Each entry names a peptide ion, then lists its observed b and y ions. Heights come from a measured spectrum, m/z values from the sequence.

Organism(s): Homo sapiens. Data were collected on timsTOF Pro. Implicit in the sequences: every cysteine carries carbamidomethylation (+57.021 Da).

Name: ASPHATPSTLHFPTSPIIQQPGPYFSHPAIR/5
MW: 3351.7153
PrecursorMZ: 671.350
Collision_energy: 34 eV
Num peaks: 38
288.203 256 y2
359.240 418 y3
393.188 179 b4
414.230 254 y7++
456.293 999 y4
464.225 172 b5
544.288 284 y9++
550.778 179 b11++
565.273 230 b6
572.799 310 y10++
593.352 553 y5
621.325 559 y11++
624.312 295 b12++
662.326 143 b7
672.838 238 b13++
680.384 671 y6
685.354 97 y12++
723.362 197 b14++
749.358 108 b8
749.383 259 y13++
766.878 179 b15++
805.926 105 y14++
815.405 156 b16++
827.452 569 y7
850.405 187 b9
871.947 487 b17++
928.489 518 b18++
954.510 190 y17++
963.489 282 b10
990.516 110 y8
992.518 149 b19++
1056.547 95 b20++
1087.568 359 y9
1100.548 85 b11
1144.590 141 y10
1241.643 143 y11
1247.617 236 b12
1445.717 26 b14

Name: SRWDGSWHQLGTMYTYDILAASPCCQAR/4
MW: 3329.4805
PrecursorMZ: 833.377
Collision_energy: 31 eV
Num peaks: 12
396.168 972 y6++
475.203 790 y8++
510.721 890 y9++
694.276 518 y5
706.329 654 b12++
791.329 999 y6
878.361 654 y7
894.906 836 y15++
949.398 654 y8
1020.435 372 y9
1042.950 545 b17++
1099.492 518 b18++

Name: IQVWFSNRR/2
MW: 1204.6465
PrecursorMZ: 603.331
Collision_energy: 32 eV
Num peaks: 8
242.150 999 b2
331.220 520 y2
341.218 414 b3
532.295 514 y4
679.363 390 y5
865.443 573 y6
964.511 236 y7
1031.542 272 b8

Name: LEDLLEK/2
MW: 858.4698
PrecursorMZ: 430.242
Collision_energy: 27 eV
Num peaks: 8
243.134 472 b2
276.155 643 y2
358.161 201 b3
389.239 387 y3
471.245 743 b4
502.324 705 y4
617.350 519 y5
746.393 999 y6

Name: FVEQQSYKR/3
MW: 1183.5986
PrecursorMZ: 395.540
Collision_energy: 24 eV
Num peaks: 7
303.214 580 y2
466.277 999 y3
469.738 565 y7++
553.309 518 y4
681.368 392 y5
809.426 220 y6
938.469 125 y7

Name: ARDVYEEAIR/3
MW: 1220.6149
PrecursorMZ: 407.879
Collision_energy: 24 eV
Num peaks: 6
343.172 603 b3
359.240 623 y3
442.241 999 b4
488.283 930 y4
605.304 732 b5
617.325 554 y5

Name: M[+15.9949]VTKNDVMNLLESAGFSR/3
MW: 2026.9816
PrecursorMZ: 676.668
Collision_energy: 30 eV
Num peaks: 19
466.241 413 y4
468.220 358 b8++
525.241 380 b9++
537.278 320 y5
581.783 521 b10++
590.297 174 b5
624.310 472 y6
702.847 630 b12++
705.324 939 b6
719.853 402 y13++
753.353 304 y7
804.392 293 b7
866.437 717 y8
883.926 586 b16++
935.432 212 b8
940.980 999 y17++
979.521 348 y9
1049.475 423 b9
1162.559 261 b10

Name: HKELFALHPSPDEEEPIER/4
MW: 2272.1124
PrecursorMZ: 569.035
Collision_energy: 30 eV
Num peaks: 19
266.161 477 b2
304.162 432 y2
417.246 412 y3
451.217 547 y7++
488.772 768 b8++
508.288 301 b4
514.298 999 y4
580.814 552 b10++
643.341 487 y5
655.356 437 b5
686.854 547 b12++
726.393 286 b6
751.375 788 b13++
772.384 402 y6
815.897 331 b14++
839.477 301 b7
976.536 216 b8
1016.453 316 y8
1160.621 381 b10

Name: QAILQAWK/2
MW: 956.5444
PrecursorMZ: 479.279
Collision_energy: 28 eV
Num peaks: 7
333.192 375 y2
404.229 999 y3
426.271 468 b4
532.288 687 y4
645.372 983 y5
758.456 578 y6
829.493 593 y7

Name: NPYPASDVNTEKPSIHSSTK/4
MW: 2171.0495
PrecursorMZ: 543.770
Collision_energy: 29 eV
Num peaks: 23
280.145 369 y5++
335.193 704 y3
375.166 141 b3
422.225 496 y4
428.730 429 y8++
492.777 644 y9++
543.256 999 b5
559.283 362 y5
607.822 617 y11++
630.288 483 b6
664.844 523 y12++
672.367 992 y6
745.315 583 b7
759.400 436 y7
771.892 476 y14++
815.408 818 y15++
844.384 510 b8
850.926 456 y16++
856.452 691 y8
980.984 382 y18++
984.547 429 y9
1214.638 436 y11
1328.680 456 y12

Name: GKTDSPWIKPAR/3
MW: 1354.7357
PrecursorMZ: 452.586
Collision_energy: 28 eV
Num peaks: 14
343.209 654 y3
385.737 494 y6++
434.264 659 y7++
471.304 999 y4
477.780 520 y8++
489.230 469 b5
507.274 304 b9++
535.293 448 y9++
584.388 252 y5
585.817 443 y10++
586.283 221 b6
770.467 433 y6
867.520 304 y7
885.446 227 b8

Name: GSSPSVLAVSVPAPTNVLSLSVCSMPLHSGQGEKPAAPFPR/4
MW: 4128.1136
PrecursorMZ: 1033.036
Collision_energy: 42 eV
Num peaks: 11
515.246 999 b6
516.293 215 y4
628.330 392 b7
699.367 224 b8
798.436 168 b9
844.947 672 y16++
885.468 598 b10
910.467 205 y17++
984.536 514 b11
1033.999 476 y19++
1127.049 514 y21++